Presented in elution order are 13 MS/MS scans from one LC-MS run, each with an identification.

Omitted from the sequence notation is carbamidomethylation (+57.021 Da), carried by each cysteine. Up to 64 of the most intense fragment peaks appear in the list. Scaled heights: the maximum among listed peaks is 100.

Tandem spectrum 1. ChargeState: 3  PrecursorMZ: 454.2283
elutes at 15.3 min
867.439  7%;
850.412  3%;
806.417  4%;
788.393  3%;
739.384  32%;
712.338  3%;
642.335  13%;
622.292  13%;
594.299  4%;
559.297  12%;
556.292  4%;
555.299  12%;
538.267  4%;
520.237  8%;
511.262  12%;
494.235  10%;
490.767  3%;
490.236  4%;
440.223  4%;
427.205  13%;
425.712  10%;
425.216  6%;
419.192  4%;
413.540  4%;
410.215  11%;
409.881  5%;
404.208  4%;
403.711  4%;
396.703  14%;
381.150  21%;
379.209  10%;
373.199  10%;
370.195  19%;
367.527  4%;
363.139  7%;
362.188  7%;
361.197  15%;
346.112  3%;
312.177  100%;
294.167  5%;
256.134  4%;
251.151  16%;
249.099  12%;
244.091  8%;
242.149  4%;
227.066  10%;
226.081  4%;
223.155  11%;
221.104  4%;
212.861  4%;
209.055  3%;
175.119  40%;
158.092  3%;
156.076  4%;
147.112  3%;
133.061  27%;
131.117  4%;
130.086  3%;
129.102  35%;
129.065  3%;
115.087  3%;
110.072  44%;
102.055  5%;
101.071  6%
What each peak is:
- Imm-Q, 101.071
- Imm-H, 110.072
- y1-NH3, 158.092
- y1, 175.119
- internal HL-CO, 223.155
- b2-H2O, 226.081
- b2-NH3, 227.066
- internal LQ, 242.149
- b2, 244.091
- internal HL, 251.151
- y2-H2O, 294.167
- y2, 312.177
- b3-H2O, 363.139
- y6++, 370.195
- y9+++, 373.199
- internal QHL, 379.209
- b3, 381.150
- y7-H2O++, 425.216
- y7-NH3++, 425.712
- y3, 427.205
- y8++, 490.767
- b4, 494.235
- y4-NH3, 538.267
- y4, 555.299
- y9++, 559.297
- a5, 594.299
- b5, 622.292
- y5, 642.335
- y6, 739.384
- y7-NH3, 850.412
- y7, 867.439
Best hit: DQHLQPSKDHR, probability 99%
Intensity explained: 66% | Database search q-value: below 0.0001 | Stretches of unproven order: D1-Q2
Another precursor seems to contribute: RPEGASNETERD [z=3] - b4 440.223, b5 511.262, y4 520.237, b7 712.338

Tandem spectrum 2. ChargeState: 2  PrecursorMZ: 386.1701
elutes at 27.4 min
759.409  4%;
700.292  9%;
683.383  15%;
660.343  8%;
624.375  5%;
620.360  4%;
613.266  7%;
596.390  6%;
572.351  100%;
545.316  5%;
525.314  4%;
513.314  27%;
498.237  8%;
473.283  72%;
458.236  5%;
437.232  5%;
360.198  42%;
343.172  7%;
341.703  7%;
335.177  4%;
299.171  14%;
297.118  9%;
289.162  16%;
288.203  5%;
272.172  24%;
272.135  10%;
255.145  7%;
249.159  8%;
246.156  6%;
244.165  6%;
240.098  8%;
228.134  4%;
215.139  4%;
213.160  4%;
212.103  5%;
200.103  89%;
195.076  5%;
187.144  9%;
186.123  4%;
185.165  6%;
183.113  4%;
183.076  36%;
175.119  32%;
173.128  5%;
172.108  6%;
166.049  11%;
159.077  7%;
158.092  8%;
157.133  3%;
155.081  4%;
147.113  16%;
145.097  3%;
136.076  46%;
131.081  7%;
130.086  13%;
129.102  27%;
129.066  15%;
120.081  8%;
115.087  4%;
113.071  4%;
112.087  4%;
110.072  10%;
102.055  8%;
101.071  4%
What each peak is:
- y1-H2O, 129.102
- y1-NH3, 130.086
- a2, 131.081
- Imm-Y, 136.076
- y1, 147.113
- b2, 159.077
- y3, 335.177
- y4, 498.237
- y5, 613.266
- y6, 700.292
Best hit: ASDYGMK, probability 90%
Intensity explained: 17% | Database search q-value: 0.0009 | Stretches of unproven order: G5-M6

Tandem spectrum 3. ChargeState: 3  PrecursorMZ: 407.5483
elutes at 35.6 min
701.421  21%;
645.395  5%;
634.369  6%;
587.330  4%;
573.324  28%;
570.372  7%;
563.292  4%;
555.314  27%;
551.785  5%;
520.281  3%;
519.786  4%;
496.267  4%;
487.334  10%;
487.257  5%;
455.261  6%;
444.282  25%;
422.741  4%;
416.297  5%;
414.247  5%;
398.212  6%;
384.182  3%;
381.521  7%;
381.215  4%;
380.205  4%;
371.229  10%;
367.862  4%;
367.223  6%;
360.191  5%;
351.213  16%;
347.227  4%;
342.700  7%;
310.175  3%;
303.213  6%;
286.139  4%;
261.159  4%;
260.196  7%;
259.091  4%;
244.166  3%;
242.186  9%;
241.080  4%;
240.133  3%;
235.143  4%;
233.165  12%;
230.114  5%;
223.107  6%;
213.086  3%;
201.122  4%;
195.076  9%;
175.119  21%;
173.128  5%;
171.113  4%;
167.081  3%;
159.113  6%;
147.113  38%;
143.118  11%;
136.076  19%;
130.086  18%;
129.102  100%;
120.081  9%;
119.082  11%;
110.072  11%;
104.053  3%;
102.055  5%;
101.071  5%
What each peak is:
- Imm-Q, 101.071
- Imm-E, 102.055
- Imm-M, 104.053
- y1, 175.119
- b2-NH3, 213.086
- b2, 230.114
- y2, 303.213
- y6++, 367.223
- y3, 416.297
- y7-H2O++, 422.741
- y8-H2O++, 487.257
- y4, 487.334
- y8++, 496.267
- y9-NH3++, 551.785
- y5-CH4SO, 570.372
- y5, 634.369
Best hit: TQEEVM[Oxidation]ALKR, probability 90%
Intensity explained: 16% | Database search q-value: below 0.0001 | Stretches of unproven order: T1-Q2
Another precursor seems to contribute: LKEPSIK [z=2] - y1 147.113, b2 242.186, y2 260.196, y3 347.227, b3 371.229, y4 444.282, b5 555.314, y5 573.324, y6 701.421

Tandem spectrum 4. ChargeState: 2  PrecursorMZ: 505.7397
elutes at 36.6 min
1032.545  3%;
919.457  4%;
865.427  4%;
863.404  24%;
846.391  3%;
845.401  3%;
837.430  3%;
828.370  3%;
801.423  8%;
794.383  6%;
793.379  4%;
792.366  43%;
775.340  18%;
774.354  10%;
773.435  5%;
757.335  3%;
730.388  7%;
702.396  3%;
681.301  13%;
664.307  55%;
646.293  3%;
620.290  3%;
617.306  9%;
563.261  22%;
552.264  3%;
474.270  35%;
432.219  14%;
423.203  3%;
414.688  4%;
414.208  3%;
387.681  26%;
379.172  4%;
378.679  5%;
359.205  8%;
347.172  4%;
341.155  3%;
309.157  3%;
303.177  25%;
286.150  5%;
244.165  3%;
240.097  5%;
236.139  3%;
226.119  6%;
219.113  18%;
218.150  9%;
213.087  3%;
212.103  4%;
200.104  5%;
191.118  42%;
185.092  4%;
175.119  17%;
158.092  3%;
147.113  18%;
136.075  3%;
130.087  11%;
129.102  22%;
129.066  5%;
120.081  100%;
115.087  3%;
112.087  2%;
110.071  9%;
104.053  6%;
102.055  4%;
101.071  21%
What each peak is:
- Imm-Q, 101.071
- Imm-E, 102.055
- Imm-M, 104.053
- Imm-R-NH3, 112.087
- Imm-F, 120.081
- y1-NH3, 158.092
- y1, 175.119
- a2, 191.118
- internal AQ, 200.104
- b2, 219.113
- y2-NH3, 286.150
- y2, 303.177
- b3, 347.172
- y6-H2O++, 387.681
- y3-H2O, 414.208
- y7-H2O++, 423.203
- y3, 432.219
- y4, 563.261
- y5-H2O, 646.293
- y5, 664.307
- y6-H2O, 774.354
- y6-NH3, 775.340
- y6, 792.366
- y7-H2O, 845.401
- y7, 863.404
Best hit: FAQTMEQR, probability 99%
Intensity explained: 65% | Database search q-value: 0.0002 | Stretches of unproven order: none
Another precursor seems to contribute: RFTM[Oxidation]ELAK [z=2] - y1 147.113, y2 218.150, b4 552.264, b5 681.301, b6 794.383, b7 865.427

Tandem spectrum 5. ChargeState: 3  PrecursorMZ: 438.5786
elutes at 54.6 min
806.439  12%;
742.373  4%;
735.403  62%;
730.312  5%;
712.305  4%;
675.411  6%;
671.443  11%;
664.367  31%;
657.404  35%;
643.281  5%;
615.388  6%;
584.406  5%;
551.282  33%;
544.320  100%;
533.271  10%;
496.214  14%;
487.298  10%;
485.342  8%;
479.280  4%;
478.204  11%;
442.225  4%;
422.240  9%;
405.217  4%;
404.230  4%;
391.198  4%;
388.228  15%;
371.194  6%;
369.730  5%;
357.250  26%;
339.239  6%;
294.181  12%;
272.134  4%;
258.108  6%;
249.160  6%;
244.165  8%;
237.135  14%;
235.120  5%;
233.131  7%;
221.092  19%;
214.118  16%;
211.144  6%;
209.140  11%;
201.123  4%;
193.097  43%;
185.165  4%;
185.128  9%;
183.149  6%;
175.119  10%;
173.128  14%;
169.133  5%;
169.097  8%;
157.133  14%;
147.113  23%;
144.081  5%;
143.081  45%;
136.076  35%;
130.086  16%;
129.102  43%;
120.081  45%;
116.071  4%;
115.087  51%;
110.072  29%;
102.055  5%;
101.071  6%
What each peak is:
- Imm-H, 110.072
- Imm-F, 120.081
- y1-H2O, 129.102
- y1-NH3, 130.086
- y1, 147.113
- a2, 209.140
- b2, 237.135
- y3-H2O, 339.239
- y3, 357.250
- b5-H2O, 478.204
- y4, 485.342
- b5, 496.214
- y5, 584.406
- b6, 643.281
- y6, 671.443
- b7-H2O, 712.305
- b7, 730.312
Best hit: HVDGSFSVKPLK, probability 99%
Intensity explained: 28% | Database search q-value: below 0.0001 | Stretches of unproven order: H1-V2, D3-S5, P10-L11
Another precursor seems to contribute: AAALEQFK [z=2] - b2 143.081, b3 214.118, y2 294.181, y3 422.240, y4 551.282, y5 664.367, y6 735.403, y7 806.439

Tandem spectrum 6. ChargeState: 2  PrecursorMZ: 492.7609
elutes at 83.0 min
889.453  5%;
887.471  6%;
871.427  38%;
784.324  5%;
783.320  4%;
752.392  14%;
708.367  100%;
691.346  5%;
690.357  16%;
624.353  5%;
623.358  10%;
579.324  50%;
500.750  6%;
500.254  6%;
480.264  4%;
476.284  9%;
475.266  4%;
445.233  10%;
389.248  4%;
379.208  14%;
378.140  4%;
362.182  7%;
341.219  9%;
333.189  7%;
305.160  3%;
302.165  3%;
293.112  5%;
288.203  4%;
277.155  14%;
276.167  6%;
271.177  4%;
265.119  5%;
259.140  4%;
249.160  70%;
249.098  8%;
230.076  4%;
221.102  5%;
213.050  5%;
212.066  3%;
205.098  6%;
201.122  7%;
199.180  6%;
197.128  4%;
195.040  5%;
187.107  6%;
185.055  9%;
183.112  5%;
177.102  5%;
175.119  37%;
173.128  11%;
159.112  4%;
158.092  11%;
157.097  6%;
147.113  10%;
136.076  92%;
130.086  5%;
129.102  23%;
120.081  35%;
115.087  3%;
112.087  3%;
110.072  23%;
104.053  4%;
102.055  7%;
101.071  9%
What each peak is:
- Imm-E, 102.055
- Imm-R-NH3, 112.087
- Imm-F, 120.081
- Imm-Y, 136.076
- y1-NH3, 158.092
- internal SL-CO, 173.128
- y1, 175.119
- internal GF-CO, 177.102
- internal SL-H2O, 183.112
- internal SL, 201.122
- internal GF, 205.098
- a2, 249.160
- b2-H2O, 259.140
- internal YE-CO, 265.119
- b2, 277.155
- internal YE, 293.112
- y2-NH3, 305.160
- y3-NH3, 362.182
- y3, 379.208
- y4-NH3, 475.266
- y5, 579.324
- y6-H2O, 690.357
- y6-NH3, 691.346
- y6, 708.367
- y7, 871.427
Best hit: LYESLGFR, probability 99%
Intensity explained: 67% | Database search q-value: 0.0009 | Stretches of unproven order: S4-L5, G6-F7

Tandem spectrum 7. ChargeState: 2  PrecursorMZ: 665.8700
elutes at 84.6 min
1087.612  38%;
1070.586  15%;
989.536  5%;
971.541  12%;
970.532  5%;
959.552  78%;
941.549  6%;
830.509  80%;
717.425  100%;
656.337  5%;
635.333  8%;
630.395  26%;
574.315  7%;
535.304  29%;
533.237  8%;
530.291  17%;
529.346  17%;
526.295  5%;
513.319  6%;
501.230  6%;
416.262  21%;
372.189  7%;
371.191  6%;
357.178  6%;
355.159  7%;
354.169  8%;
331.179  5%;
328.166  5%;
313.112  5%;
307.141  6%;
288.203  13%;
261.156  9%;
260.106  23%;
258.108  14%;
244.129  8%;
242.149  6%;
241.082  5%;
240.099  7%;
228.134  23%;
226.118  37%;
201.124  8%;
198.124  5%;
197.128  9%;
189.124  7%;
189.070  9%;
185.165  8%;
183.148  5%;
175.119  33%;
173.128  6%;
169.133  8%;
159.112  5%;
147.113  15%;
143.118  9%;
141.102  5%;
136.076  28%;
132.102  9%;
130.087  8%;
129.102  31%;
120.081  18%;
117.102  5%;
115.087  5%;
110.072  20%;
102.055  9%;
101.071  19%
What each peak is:
- Imm-Q, 101.071
- Imm-E, 102.055
- internal LS-CO, 173.128
- y1, 175.119
- internal LS, 201.124
- b3-H2O, 226.118
- internal VQ, 228.134
- internal QE-H2O, 240.099
- internal IQ, 242.149
- b3, 244.129
- internal QE, 258.108
- y2, 288.203
- b4-NH3, 355.159
- internal VQE, 357.178
- internal QEL, 371.191
- b4, 372.189
- y3, 416.262
- b5, 501.230
- y4, 529.346
- y9-H2O++, 535.304
- y5, 630.395
- y6, 717.425
- y7, 830.509
- y8-H2O, 941.549
- y8, 959.552
- y9-NH3, 1070.586
- y9, 1087.612
Best hit: GSVQELSTIQIR, probability 99%
Intensity explained: 64% | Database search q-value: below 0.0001 | Stretches of unproven order: G1-V3

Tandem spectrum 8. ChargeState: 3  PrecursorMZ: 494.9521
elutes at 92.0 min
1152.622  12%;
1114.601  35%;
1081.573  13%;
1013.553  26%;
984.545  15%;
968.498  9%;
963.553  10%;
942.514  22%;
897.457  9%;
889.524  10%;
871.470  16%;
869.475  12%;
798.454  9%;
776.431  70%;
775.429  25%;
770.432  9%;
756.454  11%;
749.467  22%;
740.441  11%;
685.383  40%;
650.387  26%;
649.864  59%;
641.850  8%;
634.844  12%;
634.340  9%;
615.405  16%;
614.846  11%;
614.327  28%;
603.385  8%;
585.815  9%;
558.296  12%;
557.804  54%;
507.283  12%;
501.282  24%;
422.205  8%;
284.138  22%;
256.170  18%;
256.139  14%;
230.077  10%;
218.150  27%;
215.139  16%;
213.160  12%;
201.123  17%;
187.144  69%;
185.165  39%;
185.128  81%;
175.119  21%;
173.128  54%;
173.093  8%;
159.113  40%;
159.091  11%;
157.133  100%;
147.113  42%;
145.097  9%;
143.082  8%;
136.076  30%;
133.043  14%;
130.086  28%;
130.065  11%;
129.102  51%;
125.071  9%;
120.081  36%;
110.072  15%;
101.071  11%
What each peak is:
- y1-H2O, 129.102
- y1-NH3, 130.086
- internal AA, 143.082
- internal TA-CO, 145.097
- y1, 147.113
- a2, 157.133
- Imm-W, 159.091
- internal TA, 173.093
- b2, 185.128
- internal LT-CO, 187.144
- y2-NH3, 201.123
- internal LT, 215.139
- y2, 218.150
- internal PW, 284.138
- y4, 501.282
- y9++, 507.283
- y10++, 557.804
- y12++, 649.864
- y13++, 685.383
- y6, 756.454
- y7, 871.470
- y8, 942.514
- y9, 1013.553
- y10, 1114.601
Best hit: LAALTAADRVPWAK, probability 99%
Intensity explained: 52% | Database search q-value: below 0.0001 | Stretches of unproven order: A3-L4, R9-V10, P11-W12

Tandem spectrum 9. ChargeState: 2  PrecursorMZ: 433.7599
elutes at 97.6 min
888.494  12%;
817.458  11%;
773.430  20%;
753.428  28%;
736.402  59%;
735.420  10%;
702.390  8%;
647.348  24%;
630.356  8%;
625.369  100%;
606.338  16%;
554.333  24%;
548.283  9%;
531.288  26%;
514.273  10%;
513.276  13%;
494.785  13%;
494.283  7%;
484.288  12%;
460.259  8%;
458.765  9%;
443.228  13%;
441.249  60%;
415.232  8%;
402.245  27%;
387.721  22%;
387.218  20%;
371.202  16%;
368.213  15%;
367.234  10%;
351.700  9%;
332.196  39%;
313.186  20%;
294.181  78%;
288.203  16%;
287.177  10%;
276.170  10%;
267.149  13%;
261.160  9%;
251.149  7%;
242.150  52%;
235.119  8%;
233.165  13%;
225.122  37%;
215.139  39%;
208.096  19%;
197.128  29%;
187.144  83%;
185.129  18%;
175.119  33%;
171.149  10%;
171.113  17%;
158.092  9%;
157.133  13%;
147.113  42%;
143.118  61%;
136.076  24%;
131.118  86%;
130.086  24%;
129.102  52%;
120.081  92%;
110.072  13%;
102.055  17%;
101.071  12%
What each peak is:
- Imm-Q, 101.071
- Imm-F, 120.081
- y1-H2O, 129.102
- y1-NH3, 130.086
- y1, 147.113
- b2-NH3, 225.122
- b2, 242.150
- y2-H2O, 276.170
- y2, 294.181
- b3, 313.186
- internal ALF, 332.196
- y3, 441.249
- y4, 554.333
- y5, 625.369
- b6-H2O, 702.390
- y6-NH3, 736.402
- y6, 753.428
Best hit: LQALFFK, probability 99%
Intensity explained: 45% | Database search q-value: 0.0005 | Stretches of unproven order: none

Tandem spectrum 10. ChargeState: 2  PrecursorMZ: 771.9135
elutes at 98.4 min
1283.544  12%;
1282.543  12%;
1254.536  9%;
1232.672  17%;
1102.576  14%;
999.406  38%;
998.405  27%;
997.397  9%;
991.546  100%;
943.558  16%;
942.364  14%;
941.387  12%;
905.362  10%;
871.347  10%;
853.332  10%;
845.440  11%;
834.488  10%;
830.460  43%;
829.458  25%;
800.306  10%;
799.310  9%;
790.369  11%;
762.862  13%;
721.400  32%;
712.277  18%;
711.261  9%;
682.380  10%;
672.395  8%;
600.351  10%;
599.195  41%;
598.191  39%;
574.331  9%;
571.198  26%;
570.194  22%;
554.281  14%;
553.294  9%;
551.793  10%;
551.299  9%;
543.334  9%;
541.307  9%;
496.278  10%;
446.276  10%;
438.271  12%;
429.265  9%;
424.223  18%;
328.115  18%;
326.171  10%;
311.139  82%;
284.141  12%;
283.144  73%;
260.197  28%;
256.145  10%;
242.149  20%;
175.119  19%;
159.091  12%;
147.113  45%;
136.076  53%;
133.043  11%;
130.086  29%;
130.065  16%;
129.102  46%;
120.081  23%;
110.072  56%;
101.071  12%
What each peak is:
- Imm-Q, 101.071
- Imm-F, 120.081
- y1-H2O, 129.102
- y1-NH3, 130.086
- Imm-Y, 136.076
- y1, 147.113
- a2, 283.144
- b2, 311.139
- internal PEV, 326.171
- b3, 424.223
- y3, 438.271
- y8++, 496.278
- y9-H2O++, 551.299
- y9-NH3++, 551.793
- y4, 553.294
- internal PEVLD, 554.281
- internal PEVLDK, 682.380
- y8, 991.546
- y9-NH3, 1102.576
Best hit: YFLQPEVLDKYK, probability 99%
Intensity explained: 42% | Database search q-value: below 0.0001 | Stretches of unproven order: Y1-F2, P5-L8, K10-Y11

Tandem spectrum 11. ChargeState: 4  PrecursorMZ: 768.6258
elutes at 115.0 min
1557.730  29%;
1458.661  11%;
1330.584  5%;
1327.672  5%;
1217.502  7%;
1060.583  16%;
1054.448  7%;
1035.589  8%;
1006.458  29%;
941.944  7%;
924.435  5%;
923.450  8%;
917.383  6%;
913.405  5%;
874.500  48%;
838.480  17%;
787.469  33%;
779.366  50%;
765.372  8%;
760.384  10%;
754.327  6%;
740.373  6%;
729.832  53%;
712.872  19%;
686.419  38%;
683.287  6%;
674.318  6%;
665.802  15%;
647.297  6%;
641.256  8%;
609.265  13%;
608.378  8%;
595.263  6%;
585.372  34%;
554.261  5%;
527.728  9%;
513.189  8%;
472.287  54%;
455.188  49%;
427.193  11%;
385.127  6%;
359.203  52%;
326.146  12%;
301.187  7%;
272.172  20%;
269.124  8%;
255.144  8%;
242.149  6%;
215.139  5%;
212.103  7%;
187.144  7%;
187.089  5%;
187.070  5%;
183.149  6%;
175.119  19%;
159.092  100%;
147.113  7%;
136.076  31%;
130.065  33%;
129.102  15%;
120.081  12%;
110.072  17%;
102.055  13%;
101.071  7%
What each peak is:
- Imm-Q, 101.071
- Imm-E, 102.055
- Imm-H, 110.072
- Imm-Y, 136.076
- Imm-W, 159.092
- y1, 175.119
- internal GE, 187.070
- internal TL-CO, 187.144
- internal PGG, 212.103
- internal TL, 215.139
- internal LQ, 242.149
- y2-NH3, 255.144
- internal PGGG, 269.124
- y2, 272.172
- internal PGGGG, 326.146
- y3, 359.203
- b3, 385.127
- internal PGGGGE, 455.188
- y4, 472.287
- b4, 513.189
- b9++, 527.728
- y5, 585.372
- b10++, 609.265
- b11++, 665.802
- b6, 683.287
- y6, 686.419
- b12++, 729.832
- b7, 754.327
- b13++, 779.366
- y7, 787.469
- y8, 874.500
- b8, 917.383
- b18++, 941.944
- b19++, 1006.458
- b9, 1054.448
- y9, 1060.583
- b10, 1217.502
- b11, 1330.584
- b12, 1458.661
- b13, 1557.730
Best hit: SCHQGLAYHYLQVPGGGGEWSTTLLSPR, probability 99%
Intensity explained: 79% | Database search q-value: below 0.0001 | Stretches of unproven order: S1-H3, G5-L6, P14-G18

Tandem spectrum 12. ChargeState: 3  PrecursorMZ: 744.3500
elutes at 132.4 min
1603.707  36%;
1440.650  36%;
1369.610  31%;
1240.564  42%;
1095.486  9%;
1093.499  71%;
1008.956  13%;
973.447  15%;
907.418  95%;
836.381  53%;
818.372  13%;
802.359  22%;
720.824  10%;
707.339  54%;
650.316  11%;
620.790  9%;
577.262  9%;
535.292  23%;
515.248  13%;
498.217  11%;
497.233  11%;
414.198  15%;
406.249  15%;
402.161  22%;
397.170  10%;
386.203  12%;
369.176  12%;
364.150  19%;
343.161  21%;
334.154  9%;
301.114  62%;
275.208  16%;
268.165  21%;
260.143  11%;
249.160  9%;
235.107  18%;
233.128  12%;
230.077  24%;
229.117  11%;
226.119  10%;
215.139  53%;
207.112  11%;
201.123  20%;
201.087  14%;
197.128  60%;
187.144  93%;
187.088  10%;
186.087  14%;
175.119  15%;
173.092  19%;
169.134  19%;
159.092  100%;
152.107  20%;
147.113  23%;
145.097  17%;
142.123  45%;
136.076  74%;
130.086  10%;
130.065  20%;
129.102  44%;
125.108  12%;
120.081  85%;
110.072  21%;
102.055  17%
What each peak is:
- Imm-E, 102.055
- Imm-F, 120.081
- y1-H2O, 129.102
- y1-NH3, 130.086
- Imm-Y, 136.076
- internal TA-CO, 145.097
- y1, 147.113
- Imm-W, 159.092
- internal TA, 173.092
- internal AN, 186.087
- a2, 187.144
- b2-H2O, 197.128
- internal AE, 201.087
- internal DI-CO, 201.123
- internal YA-CO, 207.112
- b2, 215.139
- internal DI, 229.117
- internal ND, 230.077
- internal YA, 235.107
- internal MK, 260.143
- b3-H2O, 268.165
- y2, 275.208
- internal AND, 301.114
- internal FW, 334.154
- internal NDI, 343.161
- internal YAE, 364.150
- internal TAND, 402.161
- y3, 406.249
- internal ANDI, 414.198
- b5-H2O, 497.233
- b5-NH3, 498.217
- b5, 515.248
- y4, 535.292
- y10++, 620.790
- y5, 650.316
- y6, 707.339
- y12++, 720.824
- y13++, 802.359
- y7-H2O, 818.372
- y7, 836.381
- y8, 907.418
- y16++, 973.447
- y17++, 1008.956
- y9, 1093.499
- y10, 1240.564
- y11, 1369.610
- y12, 1440.650
- y13, 1603.707
Best hit: LTANDIYAEFWAEGDEMKK, probability 99%
Intensity explained: 86% | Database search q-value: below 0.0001 | Stretches of unproven order: L1-T2, N4-D5

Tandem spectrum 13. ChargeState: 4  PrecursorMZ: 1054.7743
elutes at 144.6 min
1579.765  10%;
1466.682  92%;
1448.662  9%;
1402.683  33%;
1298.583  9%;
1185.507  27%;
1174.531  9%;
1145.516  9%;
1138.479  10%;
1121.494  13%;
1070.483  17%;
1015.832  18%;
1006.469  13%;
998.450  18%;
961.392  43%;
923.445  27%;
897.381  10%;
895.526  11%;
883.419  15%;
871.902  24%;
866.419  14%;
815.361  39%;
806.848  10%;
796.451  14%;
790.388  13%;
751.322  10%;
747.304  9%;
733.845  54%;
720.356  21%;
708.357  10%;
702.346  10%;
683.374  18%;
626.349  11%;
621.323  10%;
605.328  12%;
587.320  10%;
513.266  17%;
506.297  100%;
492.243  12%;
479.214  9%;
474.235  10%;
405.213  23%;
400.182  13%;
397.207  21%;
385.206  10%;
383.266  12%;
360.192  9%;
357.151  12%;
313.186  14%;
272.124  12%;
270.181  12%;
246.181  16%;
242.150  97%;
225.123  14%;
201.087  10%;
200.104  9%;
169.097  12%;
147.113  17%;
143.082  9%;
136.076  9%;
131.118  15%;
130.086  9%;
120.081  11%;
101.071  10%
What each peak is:
- Imm-Q, 101.071
- Imm-F, 120.081
- y1-NH3, 130.086
- Imm-Y, 136.076
- internal AA, 143.082
- y1, 147.113
- internal PA, 169.097
- internal QA, 200.104
- internal AE, 201.087
- b2-NH3, 225.123
- b2, 242.150
- y2, 246.181
- internal LVG, 270.181
- internal AAE, 272.124
- internal IQA, 313.186
- internal QNN, 357.151
- internal PYV, 360.192
- internal LLVG, 383.266
- internal AAEL, 385.206
- internal PALD, 397.207
- internal QAAE, 400.182
- b3, 405.213
- b4-H2O, 474.235
- internal YSLD, 479.214
- b4, 492.243
- y4, 506.297
- b5-H2O, 587.320
- b5, 605.328
- y5, 621.323
- b6-H2O, 702.346
- y6, 708.357
- b6, 720.356
- y14++, 733.845
- y15++, 790.388
- y8, 866.419
- b7, 883.419
- y9, 923.445
- b8, 998.450
- y10, 1070.483
- b9, 1145.516
- y11, 1185.507
- y12, 1298.583
- y14-CH4SO, 1402.683
- y14-H2O, 1448.662
- y14, 1466.682
- y15, 1579.765
Best hit: LQYSLDYDFQNNQLLVGIIQAAELPALDM[Oxidation]GGTSDPYVK, probability 99%
Intensity explained: 76% | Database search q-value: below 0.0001 | Stretches of unproven order: L1-Q2, Q10-E23, P25-A26, G31-T32, P35-Y36

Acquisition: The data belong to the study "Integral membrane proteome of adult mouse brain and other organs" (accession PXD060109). The biological source of the sample is Mus musculus. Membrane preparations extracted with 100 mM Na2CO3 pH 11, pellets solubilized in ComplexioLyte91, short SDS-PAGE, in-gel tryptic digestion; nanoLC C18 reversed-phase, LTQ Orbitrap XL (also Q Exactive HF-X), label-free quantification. Experimental condition: genotype: wild type; material: forebrain; extract: integral membrane fraction (carbonate-extracted); time: adult. The digest was prepared with trypsin.